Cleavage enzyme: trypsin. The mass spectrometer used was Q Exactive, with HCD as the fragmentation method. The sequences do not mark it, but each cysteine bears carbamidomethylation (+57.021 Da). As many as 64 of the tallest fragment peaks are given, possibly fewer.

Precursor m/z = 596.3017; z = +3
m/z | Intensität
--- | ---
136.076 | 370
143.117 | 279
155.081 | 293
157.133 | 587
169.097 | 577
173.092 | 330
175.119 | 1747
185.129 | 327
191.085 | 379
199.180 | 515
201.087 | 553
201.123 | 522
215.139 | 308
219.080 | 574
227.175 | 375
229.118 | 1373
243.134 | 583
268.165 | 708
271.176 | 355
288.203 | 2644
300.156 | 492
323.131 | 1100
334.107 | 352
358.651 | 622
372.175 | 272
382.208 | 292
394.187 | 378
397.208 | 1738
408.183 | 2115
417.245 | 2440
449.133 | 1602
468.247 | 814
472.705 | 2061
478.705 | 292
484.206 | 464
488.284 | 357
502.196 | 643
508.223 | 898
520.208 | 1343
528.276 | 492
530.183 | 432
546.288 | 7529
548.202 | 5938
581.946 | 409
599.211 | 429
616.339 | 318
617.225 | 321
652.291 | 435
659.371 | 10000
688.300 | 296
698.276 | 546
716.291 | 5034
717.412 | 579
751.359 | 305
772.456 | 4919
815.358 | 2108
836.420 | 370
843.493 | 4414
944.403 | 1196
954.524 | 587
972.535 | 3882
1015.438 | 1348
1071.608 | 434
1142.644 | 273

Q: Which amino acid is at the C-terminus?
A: The residue is arginine (R).

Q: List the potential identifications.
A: M[Oxidation]ADDVPAVEALLEELR, very high

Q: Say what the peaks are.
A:
175.119: y1
288.203: y2
417.245: y3
546.288: y4
659.371: y5
772.456: y6
843.493: y7
972.535: y8
1071.608: y9
1142.644: y10
219.080: b2
334.107: b3
449.133: b4
548.202: b5
716.291: b7
815.358: b8
944.403: b9
1015.438: b10
271.176: y2-NH3
528.276: y4-H2O
954.524: y8-H2O
155.081: b2-CH4SO
484.206: b5-CH4SO
652.291: b7-CH4SO
698.276: b7-H2O
751.359: b8-CH4SO
191.085: a2
520.208: a5
688.300: a7
157.133: int. AL-CO
169.097: int. PA
173.092: int. EA-CO
185.129: int. AL
199.180: int. LL-CO
201.087: int. EA
201.123: int. VE-CO
215.139: int. LE-CO
227.175: int. LL
229.118: int. VE
243.134: int. LE
268.165: int. VPA
300.156: int. AVE
372.175: int. LEE
397.208: int. PAVE
468.247: int. PAVEA

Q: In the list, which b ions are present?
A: b2, b3, b4, b5, b7, b8, b9 and b10.